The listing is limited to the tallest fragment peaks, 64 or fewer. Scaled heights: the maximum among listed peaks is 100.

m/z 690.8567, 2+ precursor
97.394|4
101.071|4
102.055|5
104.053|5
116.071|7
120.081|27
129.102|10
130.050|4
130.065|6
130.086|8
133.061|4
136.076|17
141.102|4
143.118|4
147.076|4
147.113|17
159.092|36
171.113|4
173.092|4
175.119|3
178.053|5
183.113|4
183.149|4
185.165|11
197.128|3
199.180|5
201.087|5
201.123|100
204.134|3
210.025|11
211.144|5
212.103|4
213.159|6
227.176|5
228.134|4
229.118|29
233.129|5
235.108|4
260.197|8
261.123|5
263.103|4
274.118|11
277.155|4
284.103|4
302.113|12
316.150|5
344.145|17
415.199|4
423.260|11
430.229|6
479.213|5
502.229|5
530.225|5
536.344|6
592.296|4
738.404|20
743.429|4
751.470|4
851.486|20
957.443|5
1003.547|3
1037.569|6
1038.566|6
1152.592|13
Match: DIDWLSDIYLK [almost certain, 99%]
PTMs: none; Molecular formula: C65H97N13O20; Calculated monoisotopic mass: 1379.6973 Da; Error: +1.1 ppm; Bonds covered: 8 of 10; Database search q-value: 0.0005; Order not shown by the fragments: D1-I2, S6-D7
Peak identities: 129.102 [y1-H2O], 130.086 [y1-NH3], 136.076 [immonium Y], 147.113 [y1], 159.092 [immonium W], 201.123 [a2], 229.118 [b2], 260.197 [y2], 274.118 [DW-CO internal], 277.155 [IY internal], 302.113 [DW internal], 316.150 [a3], 344.145 [b3], 415.199 [IDW internal], 423.260 [y3], 479.213 [SDIY internal], 502.229 [a4], 530.225 [b4], 536.344 [y4], 738.404 [y6], 851.486 [y7], 1037.569 [y8], 1038.566 [y8 13C], 1152.592 [y9]

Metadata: Protease: trypsin. Fragmentation by HCD; spectra measured on Q Exactive.